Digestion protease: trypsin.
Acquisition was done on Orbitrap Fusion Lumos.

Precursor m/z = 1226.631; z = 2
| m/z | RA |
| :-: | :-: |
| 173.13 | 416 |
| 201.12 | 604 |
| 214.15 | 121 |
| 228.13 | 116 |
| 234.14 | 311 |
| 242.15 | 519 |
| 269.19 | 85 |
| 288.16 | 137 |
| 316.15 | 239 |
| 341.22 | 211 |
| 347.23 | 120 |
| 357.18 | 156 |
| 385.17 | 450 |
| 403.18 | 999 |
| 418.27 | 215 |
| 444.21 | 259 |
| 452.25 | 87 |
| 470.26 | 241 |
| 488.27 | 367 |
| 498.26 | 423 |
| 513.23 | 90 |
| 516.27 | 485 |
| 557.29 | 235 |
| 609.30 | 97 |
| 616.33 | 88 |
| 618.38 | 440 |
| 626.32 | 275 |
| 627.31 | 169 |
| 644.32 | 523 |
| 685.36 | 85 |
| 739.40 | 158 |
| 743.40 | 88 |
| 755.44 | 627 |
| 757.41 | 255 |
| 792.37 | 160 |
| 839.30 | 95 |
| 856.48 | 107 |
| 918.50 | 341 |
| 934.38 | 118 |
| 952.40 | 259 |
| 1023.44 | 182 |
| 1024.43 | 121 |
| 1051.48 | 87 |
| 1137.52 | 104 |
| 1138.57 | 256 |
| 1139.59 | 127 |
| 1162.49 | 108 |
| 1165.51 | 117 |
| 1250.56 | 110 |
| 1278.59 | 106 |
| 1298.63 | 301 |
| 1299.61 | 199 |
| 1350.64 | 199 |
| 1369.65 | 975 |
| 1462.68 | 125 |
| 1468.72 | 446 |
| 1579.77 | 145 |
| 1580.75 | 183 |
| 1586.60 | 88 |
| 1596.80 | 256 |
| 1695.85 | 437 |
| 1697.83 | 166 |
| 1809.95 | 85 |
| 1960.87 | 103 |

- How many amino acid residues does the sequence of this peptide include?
  The peptide has 22 residues.

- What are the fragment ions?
  a2+ (173.13), b2+ (201.12), int. IQ-CO (214.15), int. VQ (228.13), y2+ (234.14), int. IQ (242.15), b3+ (288.16), int. LSD (316.15), int. QIV (341.22), y3+ (347.23), int. DIQ (357.18), b4-H2O+ (385.17), b4+ (403.18), y4+ (418.27), int. SDIQ (444.21), int. DIQI (470.26), a5+ (488.27), b5-H2O+ (498.26), b5+ (516.27), a6+ (616.33), y6+ (618.38), b6-H2O+ (626.32), b6+ (644.32), b7-H2O+ (739.40), y7+ (755.44), b7+ (757.41), b8+ (856.48), y8+ (918.50), y11+ (1298.63), y12+ (1369.65), y13+ (1468.72), y14-NH3+ (1579.77), y15+ (1695.85), b15+ (1697.83)

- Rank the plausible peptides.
  SLSDIQIVQVAC[Carbamidomethyl]GYYHSLALSK
Reliability: firm, 99%

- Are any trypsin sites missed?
  Count: 0.

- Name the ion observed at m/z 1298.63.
  The ion observed at m/z 1298.63 is y11+. It represents the last 11 residues (CGYYHSLALSK), charge 1+.

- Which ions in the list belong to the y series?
  y2, y3, y4, y6, y7, y8, y11, y12, y13 and y15.